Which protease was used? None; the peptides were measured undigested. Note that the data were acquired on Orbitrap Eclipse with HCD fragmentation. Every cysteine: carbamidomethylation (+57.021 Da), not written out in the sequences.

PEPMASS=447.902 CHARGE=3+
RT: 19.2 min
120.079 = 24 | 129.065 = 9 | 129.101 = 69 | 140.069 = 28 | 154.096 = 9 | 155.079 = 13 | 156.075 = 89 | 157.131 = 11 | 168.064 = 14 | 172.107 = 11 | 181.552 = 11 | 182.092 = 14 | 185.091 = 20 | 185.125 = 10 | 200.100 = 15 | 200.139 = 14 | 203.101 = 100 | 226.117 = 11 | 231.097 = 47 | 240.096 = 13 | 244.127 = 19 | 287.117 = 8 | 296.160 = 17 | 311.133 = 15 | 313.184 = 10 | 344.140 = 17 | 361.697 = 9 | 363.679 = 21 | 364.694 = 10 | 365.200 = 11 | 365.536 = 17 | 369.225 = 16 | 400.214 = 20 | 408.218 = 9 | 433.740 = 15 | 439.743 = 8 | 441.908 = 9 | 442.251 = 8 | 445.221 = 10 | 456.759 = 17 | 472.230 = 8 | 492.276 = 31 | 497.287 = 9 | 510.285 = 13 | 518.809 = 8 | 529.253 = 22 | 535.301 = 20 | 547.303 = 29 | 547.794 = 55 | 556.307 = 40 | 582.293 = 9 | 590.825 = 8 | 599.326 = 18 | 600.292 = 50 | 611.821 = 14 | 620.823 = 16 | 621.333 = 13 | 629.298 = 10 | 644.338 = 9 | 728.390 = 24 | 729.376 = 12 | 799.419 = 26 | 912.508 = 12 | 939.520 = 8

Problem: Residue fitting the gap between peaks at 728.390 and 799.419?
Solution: The spacing comes out at 71.029. That corresponds to alanine (A), residue mass 71.037.

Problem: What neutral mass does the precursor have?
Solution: 1340.684 Da, i.e. (m/z − 1.00728) × 3.

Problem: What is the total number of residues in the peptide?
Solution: Length: 13 residues.

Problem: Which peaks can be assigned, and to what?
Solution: a2 (203.101), y1 (156.075), y11-NH3^2 (547.794), y6 (600.292), b2 (231.097), y11^2 (556.307), y10^2 (492.276), y8 (799.419), y7 (728.390), y5 (529.253), y8^2 (400.214), y9^2 (456.759), y3 (344.140), y12^2 (620.823), y12-H2O^2 (611.821), int. AK (200.139), y9 (912.508), y7^2 (364.694), int. QAL (313.184), parent-H2O^3 (441.908), int. AG (129.065), y2 (287.117), y4 (472.230)

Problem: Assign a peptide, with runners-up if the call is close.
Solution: {"TEQALAKAGKGMH": "99%"}